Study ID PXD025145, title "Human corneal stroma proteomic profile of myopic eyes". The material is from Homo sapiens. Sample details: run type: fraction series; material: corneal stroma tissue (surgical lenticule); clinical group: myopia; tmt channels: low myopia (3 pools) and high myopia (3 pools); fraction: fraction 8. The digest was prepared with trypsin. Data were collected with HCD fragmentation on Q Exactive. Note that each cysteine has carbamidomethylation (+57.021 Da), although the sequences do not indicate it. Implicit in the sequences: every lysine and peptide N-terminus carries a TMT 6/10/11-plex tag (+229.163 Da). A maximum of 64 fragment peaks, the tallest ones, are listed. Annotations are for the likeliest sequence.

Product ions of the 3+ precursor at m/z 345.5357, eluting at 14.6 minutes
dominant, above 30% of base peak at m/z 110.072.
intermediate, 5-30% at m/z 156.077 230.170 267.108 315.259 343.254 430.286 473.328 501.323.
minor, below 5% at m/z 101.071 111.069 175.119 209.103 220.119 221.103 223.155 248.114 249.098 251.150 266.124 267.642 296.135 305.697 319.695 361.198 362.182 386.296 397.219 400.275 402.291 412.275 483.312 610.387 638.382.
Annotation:
156.077  y1
397.219  y3
267.642  y4 2+
343.254  b1
430.286  b2
501.323  b3
638.382  b4
319.695  b4 2+
266.124  y2-H2O
267.108  y2-NH3
412.275  b2-H2O
483.312  b3-H2O
315.259  a1
402.291  a2
473.328  a3
610.387  a4
209.103  internal-AH
223.155  internal-HL-CO
251.150  internal-HL
296.135  internal-SAH
101.071  immonium Q
110.072  immonium H
230.170  intact tag
Possible sequences:
1. ISAHLQH (confidence 98%)
Molecular formula: C43[13C]4H76N13[15N]O12; Theoretical neutral mass: 1033.5872 Da; Precursor error: -1.8 ppm; Matched intensity: 90%; Cleavages seen: 5 of 6; From protein: Keratocan (KERA, O60938); Position in protein: 280-286; Protein's organism: Homo sapiens; Peptide ends: one end was not made by the enzyme; Residues whose order the peaks leave open: L5-Q6